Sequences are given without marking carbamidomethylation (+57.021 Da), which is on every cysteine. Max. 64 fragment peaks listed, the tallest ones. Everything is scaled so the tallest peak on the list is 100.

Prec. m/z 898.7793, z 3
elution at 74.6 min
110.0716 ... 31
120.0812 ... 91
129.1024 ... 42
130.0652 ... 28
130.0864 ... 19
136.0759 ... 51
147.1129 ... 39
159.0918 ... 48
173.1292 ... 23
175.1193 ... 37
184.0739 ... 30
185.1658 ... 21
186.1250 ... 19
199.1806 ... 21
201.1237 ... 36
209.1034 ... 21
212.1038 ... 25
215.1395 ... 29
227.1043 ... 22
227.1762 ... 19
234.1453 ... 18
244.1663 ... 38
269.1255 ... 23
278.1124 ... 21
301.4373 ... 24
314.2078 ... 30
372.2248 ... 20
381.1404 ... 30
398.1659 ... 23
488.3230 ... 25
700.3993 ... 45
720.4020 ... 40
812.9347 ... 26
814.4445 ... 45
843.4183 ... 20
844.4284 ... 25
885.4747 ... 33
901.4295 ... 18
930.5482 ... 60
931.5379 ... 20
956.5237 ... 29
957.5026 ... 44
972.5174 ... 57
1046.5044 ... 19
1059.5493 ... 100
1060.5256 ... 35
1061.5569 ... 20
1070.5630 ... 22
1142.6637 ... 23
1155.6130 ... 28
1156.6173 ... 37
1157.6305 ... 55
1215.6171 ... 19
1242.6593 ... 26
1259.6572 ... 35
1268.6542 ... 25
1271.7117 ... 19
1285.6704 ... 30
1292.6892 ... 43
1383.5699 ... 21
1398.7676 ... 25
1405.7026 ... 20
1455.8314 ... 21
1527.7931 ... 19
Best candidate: YNSWATINDWAISISSANPDLISR
Assignment confidence: strong, 90%
Alternatives: none close
Elemental formula: C120H180N32O39
Calculated mass: 2693.3085 Da
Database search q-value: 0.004
Taxon: Danio rerio
Peak labels:
110.0716 ... 31 ?
120.0812 ... 91 ?
129.1024 ... 42 ?
130.0652 ... 28 ?
130.0864 ... 19 ?
136.0759 ... 51 Imm-Y
147.1129 ... 39 ?
159.0918 ... 48 Imm-W
173.1292 ... 23 ?
175.1193 ... 37 y_1
184.0739 ... 30 ?
185.1658 ... 21 ?
186.1250 ... 19 ?
199.1806 ... 21 ?
201.1237 ... 36 ?
209.1034 ... 21 ?
212.1038 ... 25 ?
215.1395 ... 29 ?
227.1043 ... 22 ?
227.1762 ... 19 ?
234.1453 ... 18 ?
244.1663 ... 38 ?
269.1255 ... 23 ?
278.1124 ... 21 b_2
301.4373 ... 24 ?
314.2078 ... 30 internal ISI
372.2248 ... 20 ?
381.1404 ... 30 ?
398.1659 ... 23 internal ANPD
488.3230 ... 25 y_4
700.3993 ... 45 y_6
720.4020 ... 40 ?
812.9347 ... 26 ?
814.4445 ... 45 y_7
843.4183 ... 20 ?
844.4284 ... 25 y_23+++
885.4747 ... 33 y_8
901.4295 ... 18 ?
930.5482 ... 60 ?
931.5379 ... 20 ?
956.5237 ... 29 ?
957.5026 ... 44 ?
972.5174 ... 57 y_9
1046.5044 ... 19 ?
1059.5493 ... 100 y_10
1060.5256 ... 35 ?
1061.5569 ... 20 ?
1070.5630 ... 22 ?
1142.6637 ... 23 ?
1155.6130 ... 28 y_11-NH3
1156.6173 ... 37 y_11-NH3 iso1
1157.6305 ... 55 ?
1215.6171 ... 19 ?
1242.6593 ... 26 ?
1259.6572 ... 35 y_12
1268.6542 ... 25 ?
1271.7117 ... 19 ?
1285.6704 ... 30 ?
1292.6892 ... 43 ?
1383.5699 ... 21 ?
1398.7676 ... 25 ?
1405.7026 ... 20 ?
1455.8314 ... 21 ?
1527.7931 ... 19 ?

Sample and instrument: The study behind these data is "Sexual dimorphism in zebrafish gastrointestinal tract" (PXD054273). The sample was prepared from Danio rerio. Sample details: material: gastrointestinal tract. Enzyme: trypsin. Instrument and fragmentation method: Q Exactive HF, HCD.